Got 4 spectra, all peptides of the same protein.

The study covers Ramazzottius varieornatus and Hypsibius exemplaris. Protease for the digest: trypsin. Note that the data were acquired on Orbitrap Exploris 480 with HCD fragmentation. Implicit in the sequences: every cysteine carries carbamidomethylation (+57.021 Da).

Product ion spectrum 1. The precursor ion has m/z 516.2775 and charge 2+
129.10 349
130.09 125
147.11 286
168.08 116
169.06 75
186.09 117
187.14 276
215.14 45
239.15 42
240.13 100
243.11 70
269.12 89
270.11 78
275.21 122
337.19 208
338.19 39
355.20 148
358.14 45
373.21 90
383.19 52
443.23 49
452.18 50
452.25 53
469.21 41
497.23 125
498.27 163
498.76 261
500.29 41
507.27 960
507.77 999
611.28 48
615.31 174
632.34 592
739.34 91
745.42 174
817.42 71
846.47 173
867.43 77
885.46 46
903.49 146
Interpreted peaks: {"y1-H2O": 129.10, "y1-NH3": 130.09, "y1": 147.11, "b2-H2O": 168.08, "b2-NH3": 169.06, "b2": 186.09, "internal TI-CO": 187.14, "internal TI": 215.14, "internal NQ": 243.11, "b3-H2O": 269.12, "b3-NH3": 270.11, "y2": 275.21, "internal DNQ": 358.14, "y6(2+)": 373.21, "b4-NH3": 383.19, "b8(2+)": 443.23, "y8(2+)": 452.25, "b5-H2O": 497.23, "y4-NH3": 500.29, "precursor-H2O(2+)": 507.27, "precursor-NH3(2+)": 507.77, "b6-H2O": 611.28, "y5-NH3": 615.31, "y5": 632.34, "b7-H2O": 739.34, "y6": 745.42, "y7": 846.47, "b8-H2O": 867.43, "b8": 885.46, "y8": 903.49}
Likeliest peptide: QGTIDNQKK
Estimated confidence: very high, 99%

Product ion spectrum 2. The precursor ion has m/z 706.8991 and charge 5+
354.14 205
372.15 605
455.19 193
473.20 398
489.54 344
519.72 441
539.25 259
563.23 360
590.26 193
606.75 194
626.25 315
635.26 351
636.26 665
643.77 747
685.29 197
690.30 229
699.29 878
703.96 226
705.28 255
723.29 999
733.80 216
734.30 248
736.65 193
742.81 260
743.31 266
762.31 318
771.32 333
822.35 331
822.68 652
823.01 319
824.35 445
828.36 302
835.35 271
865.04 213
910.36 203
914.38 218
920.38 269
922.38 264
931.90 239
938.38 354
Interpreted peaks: {"y3-H2O": 354.14, "y3": 372.15, "y4-H2O": 455.19, "y4": 473.20, "b10(2+)": 519.72, "b11(2+)": 563.23, "b12(2+)": 606.75, "b13-H2O(2+)": 626.25, "b13(2+)": 635.26, "y5": 636.26, "b14(2+)": 699.29, "y6-H2O": 705.28, "y6": 723.29, "b15-H2O(2+)": 733.80, "b15-H2O(2+)+i": 734.30, "b22(3+)": 736.65, "b15(2+)": 742.81, "b16-H2O(2+)": 762.31, "b16(2+)": 771.32, "b24(3+)": 822.35, "b24(3+)+i": 822.68, "y7": 824.35, "b17(2+)": 835.35, "b25(3+)": 865.04, "b9": 910.36, "y8-H2O": 920.38, "b19(2+)": 922.38, "y8": 938.38}
Likeliest peptide: ASEHSSSSHQSSGQSGQSSQHVQEQNTSYTHTD
Estimated confidence: very high, 99%

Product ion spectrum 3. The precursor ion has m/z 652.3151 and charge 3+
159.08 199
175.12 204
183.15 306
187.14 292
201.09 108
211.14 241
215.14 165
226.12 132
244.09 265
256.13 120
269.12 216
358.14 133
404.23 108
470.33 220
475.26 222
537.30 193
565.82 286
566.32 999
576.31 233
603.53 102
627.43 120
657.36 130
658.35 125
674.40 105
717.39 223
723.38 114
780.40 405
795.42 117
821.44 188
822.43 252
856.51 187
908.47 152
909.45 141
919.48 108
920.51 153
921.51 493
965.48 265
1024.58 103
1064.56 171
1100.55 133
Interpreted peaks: {"b2": 159.08, "y1": 175.12, "b4-H2O": 269.12, "y4": 404.23, "y5": 475.26, "y6": 576.31, "y7": 723.38, "y8": 780.40, "y10": 965.48, "y11": 1064.56}
Likeliest peptide: SAAGLSEQM[Oxidation]VGQGFTASAAR
Estimated confidence: very high, 99%

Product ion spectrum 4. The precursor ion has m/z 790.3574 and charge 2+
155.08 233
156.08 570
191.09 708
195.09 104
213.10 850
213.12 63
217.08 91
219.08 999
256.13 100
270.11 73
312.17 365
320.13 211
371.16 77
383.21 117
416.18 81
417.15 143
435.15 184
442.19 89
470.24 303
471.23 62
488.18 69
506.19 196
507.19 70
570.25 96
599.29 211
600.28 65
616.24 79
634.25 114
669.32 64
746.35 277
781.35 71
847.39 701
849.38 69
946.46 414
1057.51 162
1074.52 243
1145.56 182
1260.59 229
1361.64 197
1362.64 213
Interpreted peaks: {"b2-CH4SO": 155.08, "y1": 156.08, "a2": 191.09, "y2-H2O": 195.09, "y2": 213.10, "internal TD": 217.08, "b2": 219.08, "b3-CH4SO": 256.13, "y3": 312.17, "b3": 320.13, "b4-CH4SO": 371.16, "y4": 383.21, "internal TDAQ": 416.18, "b4-H2O": 417.15, "b4": 435.15, "b5-CH4SO": 442.19, "y5": 470.24, "b5-H2O": 488.18, "b5": 506.19, "b6-CH4SO": 570.25, "b6-H2O": 616.24, "b6": 634.25, "b7-CH4SO": 669.32, "y7": 746.35, "precursor-H2O(2+)": 781.35, "y8": 847.39, "y9": 946.46, "y10-NH3": 1057.51, "y10": 1074.52, "y11": 1145.56, "y12": 1260.59, "y13": 1361.64, "y13+i": 1362.64}
Likeliest peptide: M[Oxidation]ATDAQVTFESAVGH
Estimated confidence: very high, 99%

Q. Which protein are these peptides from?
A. CAHS8 (RvY_03957-1, A0A1D1UQN2, Ramazzottius varieornatus).

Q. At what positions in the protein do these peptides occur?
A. ASEHSSSSHQSSGQSGQSSQHVQEQNTSYTHTD (5-37), SAAGLSEQMVGQGFTASAAR (53-72), QGTIDNQKK (152-160), MATDAQVTFESAVGH (189-203).

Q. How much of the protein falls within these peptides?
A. 35% coverage, from 77 of 222 residues.